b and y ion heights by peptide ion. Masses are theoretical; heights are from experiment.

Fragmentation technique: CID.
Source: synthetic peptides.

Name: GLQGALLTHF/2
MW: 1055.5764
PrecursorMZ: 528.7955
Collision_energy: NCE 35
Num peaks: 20
166.086 17 y(1)
171.113 10 b(2)
299.171 29 b(3)
303.145 22 y(2)
356.193 11 b(4)
379.713 10 y(7)^2
404.193 52 y(3)
427.230 30 b(5)
443.743 100 y(8)^2
446.256 100 b(9)^2
500.285 18 y(9)^2
517.277 62 y(4)
540.314 29 b(6)
630.361 41 y(5)
653.398 34 b(7)
701.398 18 y(6)
754.446 20 b(8)
758.420 81 y(7)
886.478 14 y(8)
891.505 72 b(9)

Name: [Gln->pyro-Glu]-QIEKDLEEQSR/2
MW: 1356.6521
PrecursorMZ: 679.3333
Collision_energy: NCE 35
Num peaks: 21
225.123 1 b(2)
262.151 4 y(2)
354.166 1 b(3)
355.690 4 b(6)^2
390.210 16 y(3)
482.261 4 b(4)
484.732 2 b(8)^2
502.754 33 y(8)^2
519.252 44 y(4)
567.275 9 y(9)^2
597.288 37 b(5)
648.295 49 y(5)
710.372 12 b(6)
761.379 67 y(6)
839.415 9 b(7)
876.406 100 y(7)
968.457 4 b(8)
1004.501 8 y(8)
1096.516 2 b(9)
1133.543 1 y(9)
1183.548 1 b(10)

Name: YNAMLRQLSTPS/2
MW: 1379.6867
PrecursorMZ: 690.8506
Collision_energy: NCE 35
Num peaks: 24
203.103 3 y(2)
278.114 3 b(2)
304.150 30 y(3)
349.151 3 b(3)
391.182 21 y(4)
480.191 3 b(4)
504.266 1 y(5)
516.779 4 y(9)^2
539.279 4 b(9)^2
552.298 4 y(10)^2
589.803 4 b(10)^2
593.275 4 b(5)
609.319 16 y(11)^2
632.325 100 y(6)
638.329 3 b(11)^2
749.376 6 b(6)
788.426 10 y(7)
877.435 4 b(7)
901.510 7 y(8)
990.519 51 b(8)
1032.551 6 y(9)
1077.551 96 b(9)
1103.588 6 y(10)
1178.599 10 b(10)